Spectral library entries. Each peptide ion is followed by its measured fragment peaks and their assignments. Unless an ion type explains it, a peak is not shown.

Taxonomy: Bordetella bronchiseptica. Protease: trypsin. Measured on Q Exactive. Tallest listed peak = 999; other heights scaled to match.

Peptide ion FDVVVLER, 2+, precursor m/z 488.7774
120.0810 999 imm. F
171.1492 67 internal VV-CO
175.1191 233 y1
199.1446 73 internal VV
235.1079 119 a2
263.1020 179 b2
287.1347 54 y2-NH3
400.2209 61 y3-NH3
417.2436 60 y3
516.3129 118 y4
615.3809 186 y5
714.4490 137 y6
829.4736 96 y7
Assignment confidence: high

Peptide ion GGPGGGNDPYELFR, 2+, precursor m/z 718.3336
112.0873 13 imm. R-NH3
115.0504 19 b2
120.0811 52 imm. F
127.0868 115 internal GP-CO
136.0761 46 imm. Y
155.0816 181 internal GP
158.0929 25 y1-NH3
172.0720 19 internal GN
175.1191 193 y1
184.1091 22 a3
194.0925 18 b3-H2O
212.1032 128 b3
229.0940 36 internal GGN
230.0773 16 internal ND
233.1285 27 internal PY-CO
241.1298 55 a4
251.1145 21 b4-H2O
261.1233 30 internal PY
269.1243 145 b4
286.1142 24 internal GGGN
298.1507 16 a5
305.1609 31 y2-NH3
308.1351 17 b5-H2O
322.1875 128 y2
326.1457 88 b5
344.1196 27 internal GGND
355.1724 11 a6
365.1563 34 b6-H2O
383.1687 95 b6
384.1533 24 internal GNDP
390.1657 52 internal PYE
435.2717 159 y3
480.1867 33 b7-NH3
498.1943 199 internal PGGGND
503.2483 28 internal PYEL
546.3011 12 y4-H2O
564.3149 63 y4
594.2283 19 b8-H2O
595.2114 31 b8-NH3
612.2354 22 b8
661.3130 80 y12++
727.3768 46 y5
806.4180 19 y6-H2O
807.4047 36 y6-NH3
824.4304 999 y6
922.4370 13 y7-NH3
939.4578 91 y7
1053.4955 46 y8
1110.5261 96 y9
1167.5442 169 y10
1207.5458 14 y11-NH3
1224.5634 212 y11
Assignment confidence: high

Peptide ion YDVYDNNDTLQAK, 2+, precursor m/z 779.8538
101.0716 78 imm. Q
129.1026 202 y1-H2O
130.0865 87 y1-NH3
136.0759 999 imm. Y
147.1132 151 y1
187.1079 53 internal DV-CO
187.1442 32 internal TL-CO
197.1288 281 internal TL-H2O
200.1394 29 y2-H2O
201.1239 40 y2-NH3
215.1031 35 internal DV
215.1380 32 internal TL
218.1503 181 y2
230.0772 52 internal DN
242.1514 33 internal LQ
251.1030 340 a2
279.0979 821 b2
328.1970 72 y3-H2O
329.1815 159 y3-NH3
344.1187 26 internal DNN
346.2081 100 y3
378.1660 135 b3
459.2926 82 y4
507.1826 20 internal YDNN
560.3436 74 y5
656.2618 37 b5
675.3712 47 y6
789.4131 50 y7
886.4274 31 y8-NH3
903.4609 103 y8
1018.4790 172 y9
1181.5435 199 y10
Assignment confidence: high